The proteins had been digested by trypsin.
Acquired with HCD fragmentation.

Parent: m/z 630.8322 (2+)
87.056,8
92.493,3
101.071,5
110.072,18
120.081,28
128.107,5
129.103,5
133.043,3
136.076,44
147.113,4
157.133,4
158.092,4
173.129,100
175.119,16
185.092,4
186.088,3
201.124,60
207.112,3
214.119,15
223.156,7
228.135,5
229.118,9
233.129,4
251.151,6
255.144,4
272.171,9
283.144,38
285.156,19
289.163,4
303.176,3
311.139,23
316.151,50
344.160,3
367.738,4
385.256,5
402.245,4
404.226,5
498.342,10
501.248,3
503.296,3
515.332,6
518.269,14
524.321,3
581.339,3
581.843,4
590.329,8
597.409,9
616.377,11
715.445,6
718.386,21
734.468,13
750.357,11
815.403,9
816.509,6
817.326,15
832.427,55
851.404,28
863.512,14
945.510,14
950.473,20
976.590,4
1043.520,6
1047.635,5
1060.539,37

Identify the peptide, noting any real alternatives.
SIDINSLNTGAR
Confidence in the match: 0.99
Other candidates: none close

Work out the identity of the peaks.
[(87.06, "Imm-N"), (158.09, "y1-NH3"), (173.13, "a2"), (175.12, "y1"), (201.12, "b2"), (228.14, "internal IN"), (229.12, "internal ID"), (303.18, "y3"), (316.15, "b3"), (404.23, "y4"), (501.25, "y5-NH3"), (518.27, "y5"), (718.39, "y7"), (815.40, "y8-NH3"), (832.43, "y8"), (945.51, "y9"), (1043.52, "y10-NH3"), (1060.54, "y10")]

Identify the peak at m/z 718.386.
At m/z 718.386 the ion is y7, which denotes the last 7 residues (SLNTGAR), charge 1+.

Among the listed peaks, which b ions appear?
b2 and b3.